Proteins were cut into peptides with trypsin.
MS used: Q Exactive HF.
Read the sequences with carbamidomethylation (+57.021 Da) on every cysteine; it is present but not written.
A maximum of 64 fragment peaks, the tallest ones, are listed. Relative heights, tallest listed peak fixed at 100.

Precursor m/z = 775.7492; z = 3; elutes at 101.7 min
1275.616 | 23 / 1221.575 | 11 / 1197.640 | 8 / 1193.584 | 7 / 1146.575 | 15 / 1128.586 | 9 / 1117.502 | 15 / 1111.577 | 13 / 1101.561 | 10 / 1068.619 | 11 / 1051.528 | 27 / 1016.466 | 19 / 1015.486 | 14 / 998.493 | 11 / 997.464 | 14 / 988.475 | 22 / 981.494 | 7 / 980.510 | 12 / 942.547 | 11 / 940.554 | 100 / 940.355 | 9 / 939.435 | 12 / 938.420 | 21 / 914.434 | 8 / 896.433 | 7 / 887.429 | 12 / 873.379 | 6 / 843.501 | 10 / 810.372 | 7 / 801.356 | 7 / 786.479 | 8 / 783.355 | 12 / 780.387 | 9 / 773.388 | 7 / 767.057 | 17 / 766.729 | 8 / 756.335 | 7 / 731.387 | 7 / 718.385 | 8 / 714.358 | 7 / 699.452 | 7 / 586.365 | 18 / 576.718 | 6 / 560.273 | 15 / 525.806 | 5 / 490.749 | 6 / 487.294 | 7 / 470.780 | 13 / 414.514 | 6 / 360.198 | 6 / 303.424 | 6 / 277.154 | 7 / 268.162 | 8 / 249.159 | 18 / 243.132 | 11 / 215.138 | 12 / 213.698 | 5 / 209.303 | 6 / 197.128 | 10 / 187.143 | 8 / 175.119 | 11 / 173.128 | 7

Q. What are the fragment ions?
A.
y1 +R: 175.119
y4 +LQA: 487.294
y5 +V: 586.365
y6 +I: 699.452
y7 +S: 786.479
y8 +G: 843.501
y9 +P: 940.554
y9++: 470.780
y10 +Q: 1068.619
y11 +E: 1197.640
b7: 801.356
b8 +I: 914.434
b9 +T: 1015.486
b10 +I: 1128.586
y10-H2O++: 525.806
b7-H2O: 783.355
b8-H2O: 896.433
b9-H2O: 997.464

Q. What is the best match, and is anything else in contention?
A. EEGDKEIITIEQPGSIVLQAR
ID confidence: 0.99
Lower-ranked matches: none found
Probable co-eluting peptide: SLKDLPDGATIILTNNVAEQGR (3+), giving y3 360.198, y5 560.273, y7 773.388, y8 887.429, y9 988.475, y10 1101.561